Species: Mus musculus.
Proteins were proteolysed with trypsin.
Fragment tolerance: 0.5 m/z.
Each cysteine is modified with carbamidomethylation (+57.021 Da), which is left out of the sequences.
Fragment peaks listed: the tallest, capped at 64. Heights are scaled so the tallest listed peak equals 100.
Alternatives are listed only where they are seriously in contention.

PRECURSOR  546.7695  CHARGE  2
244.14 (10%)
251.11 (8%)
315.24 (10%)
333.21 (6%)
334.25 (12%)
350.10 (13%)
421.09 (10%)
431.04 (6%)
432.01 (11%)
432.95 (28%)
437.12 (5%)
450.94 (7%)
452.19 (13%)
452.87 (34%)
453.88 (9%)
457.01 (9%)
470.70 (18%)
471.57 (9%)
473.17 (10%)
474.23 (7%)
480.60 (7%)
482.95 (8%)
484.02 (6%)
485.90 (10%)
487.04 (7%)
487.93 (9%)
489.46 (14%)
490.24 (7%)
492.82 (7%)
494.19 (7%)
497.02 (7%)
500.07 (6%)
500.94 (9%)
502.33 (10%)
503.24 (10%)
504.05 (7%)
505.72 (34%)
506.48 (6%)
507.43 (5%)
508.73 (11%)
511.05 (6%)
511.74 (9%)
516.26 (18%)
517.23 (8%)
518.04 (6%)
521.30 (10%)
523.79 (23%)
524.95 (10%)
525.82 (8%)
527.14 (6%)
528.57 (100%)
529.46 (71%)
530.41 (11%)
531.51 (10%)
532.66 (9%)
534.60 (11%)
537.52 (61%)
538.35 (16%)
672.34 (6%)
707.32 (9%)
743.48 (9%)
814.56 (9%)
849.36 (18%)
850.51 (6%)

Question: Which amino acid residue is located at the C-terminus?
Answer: K, that is, lysine.

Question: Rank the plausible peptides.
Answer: {"DYAAQASAAPK": 0.99}

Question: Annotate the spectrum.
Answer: y2 (244.14) | a2 (251.11) | y3 (315.24) | b3 (350.10) | b4 (421.09) | y5 (473.17) | y10^2+ (489.46) | precursor-H2O^2+ (537.52) | y7 (672.34) | b7 (707.32) | y8 (743.48) | y9 (814.56) | b9 (849.36) | b9 isotope (850.51)